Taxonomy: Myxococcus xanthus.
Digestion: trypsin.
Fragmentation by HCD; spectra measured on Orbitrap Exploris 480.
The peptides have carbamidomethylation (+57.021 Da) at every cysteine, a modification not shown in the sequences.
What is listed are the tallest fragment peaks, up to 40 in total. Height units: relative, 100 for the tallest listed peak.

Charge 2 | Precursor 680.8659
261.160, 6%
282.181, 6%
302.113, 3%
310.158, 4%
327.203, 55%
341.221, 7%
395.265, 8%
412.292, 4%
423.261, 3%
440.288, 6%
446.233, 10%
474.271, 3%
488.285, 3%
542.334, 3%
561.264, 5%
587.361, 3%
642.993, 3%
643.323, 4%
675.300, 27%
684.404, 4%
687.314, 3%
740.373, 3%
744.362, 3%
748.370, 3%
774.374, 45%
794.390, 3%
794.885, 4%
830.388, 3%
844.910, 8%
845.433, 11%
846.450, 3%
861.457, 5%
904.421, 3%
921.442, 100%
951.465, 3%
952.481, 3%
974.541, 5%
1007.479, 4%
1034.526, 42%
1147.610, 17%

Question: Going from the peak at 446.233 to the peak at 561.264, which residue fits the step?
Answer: Observed 115.031, residue mass 115.027, matched to aspartate (D).

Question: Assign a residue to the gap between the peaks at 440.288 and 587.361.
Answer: The gap equals 147.073 and corresponds to phenylalanine (F), which has a residue mass of 147.068.

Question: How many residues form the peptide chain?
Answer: Length: 12 residues.

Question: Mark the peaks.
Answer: y4+ at 446.233; y5+ at 561.264; y6+ at 675.300; y7+ at 774.374; y8+ at 921.442; y9+ at 1034.526; y10+ at 1147.610; b3+ at 327.203; b4+ at 440.288; b5+ at 587.361; y8-NH3+ at 904.421; b4-NH3+ at 423.261; a4+ at 412.292; int. LF at 261.160; int. NLL at 341.221; int. LFVN at 474.271; int. NLLF at 488.285

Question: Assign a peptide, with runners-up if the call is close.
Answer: VNLLFVNDAEAR
Match probability: 0.99

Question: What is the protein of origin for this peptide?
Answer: Sugar kinase (BHS09_18345, A0AAE6KSY1), residues 164 to 175; number of other genes with the same peptide: 1.